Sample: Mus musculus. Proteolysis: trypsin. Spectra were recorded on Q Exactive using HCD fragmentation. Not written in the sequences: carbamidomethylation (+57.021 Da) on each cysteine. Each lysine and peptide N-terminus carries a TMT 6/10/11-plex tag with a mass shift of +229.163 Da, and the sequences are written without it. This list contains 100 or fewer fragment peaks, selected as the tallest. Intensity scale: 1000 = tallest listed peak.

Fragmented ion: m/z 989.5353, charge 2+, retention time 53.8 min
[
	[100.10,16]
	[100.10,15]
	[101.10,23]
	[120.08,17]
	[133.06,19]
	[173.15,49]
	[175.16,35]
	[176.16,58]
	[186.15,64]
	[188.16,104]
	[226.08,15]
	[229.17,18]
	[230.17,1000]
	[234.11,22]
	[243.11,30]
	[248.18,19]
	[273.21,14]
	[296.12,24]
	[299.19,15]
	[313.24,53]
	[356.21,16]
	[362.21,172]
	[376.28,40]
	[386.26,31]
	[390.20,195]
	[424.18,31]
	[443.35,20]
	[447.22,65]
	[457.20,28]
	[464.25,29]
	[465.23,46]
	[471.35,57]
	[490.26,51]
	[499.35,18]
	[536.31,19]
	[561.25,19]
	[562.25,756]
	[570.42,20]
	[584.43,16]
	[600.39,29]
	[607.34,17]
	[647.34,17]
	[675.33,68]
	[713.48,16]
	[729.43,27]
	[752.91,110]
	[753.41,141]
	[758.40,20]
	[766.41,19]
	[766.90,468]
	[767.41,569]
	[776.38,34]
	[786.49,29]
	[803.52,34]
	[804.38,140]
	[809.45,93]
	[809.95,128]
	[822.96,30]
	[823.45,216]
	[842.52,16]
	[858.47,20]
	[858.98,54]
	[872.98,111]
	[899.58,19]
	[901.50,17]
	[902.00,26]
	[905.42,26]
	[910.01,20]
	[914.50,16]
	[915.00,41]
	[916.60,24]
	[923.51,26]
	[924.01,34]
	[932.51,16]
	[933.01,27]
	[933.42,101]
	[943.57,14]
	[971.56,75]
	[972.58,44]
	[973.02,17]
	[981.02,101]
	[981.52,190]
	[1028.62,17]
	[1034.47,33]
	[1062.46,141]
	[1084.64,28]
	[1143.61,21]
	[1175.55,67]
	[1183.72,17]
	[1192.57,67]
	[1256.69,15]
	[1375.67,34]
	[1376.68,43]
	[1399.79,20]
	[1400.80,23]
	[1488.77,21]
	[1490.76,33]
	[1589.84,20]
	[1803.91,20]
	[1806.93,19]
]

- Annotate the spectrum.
  y1 = 133.06, y2 = 234.11, y5 = 803.52, y6 = 916.60, b1 = 390.20, b2 = 447.22, b3 = 562.25, b4 = 675.33, b5 = 804.38, b6 = 933.42, b7 = 1062.46, b8 = 1175.55, b9++ = 766.90, b10++ = 823.45, b11++ = 872.98, b12++ = 923.51, y5-NH3 = 786.49, y6-NH3 = 899.58, y7-NH3 = 1028.62, y10-NH3 = 1399.79, b9-NH3++ = 758.40, b12-H2O++ = 914.50, a1 = 362.21, a4 = 647.34, a5 = 776.38, a6 = 905.42, a7 = 1034.47, prec-NH3++ = 981.02, internal LK-CO = 443.35, internal LK = 471.35, internal KIV = 570.42, internal LKI = 584.43, internal ELK = 600.39, internal ELKI = 713.48, internal EELK = 729.43, tag ion = 230.17, b9++ isotope = 767.41, b12++ isotope = 924.01, prec-NH3++ isotope = 981.52, y10-NH3 isotope = 1400.80

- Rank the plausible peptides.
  {"CGDLEEELKIVTN": "99%"}

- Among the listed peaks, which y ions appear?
  y1, y2, y5 and y6.

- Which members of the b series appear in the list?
  b1, b2, b3, b4, b5, b6, b7, b8, b9, b10, b11 and b12.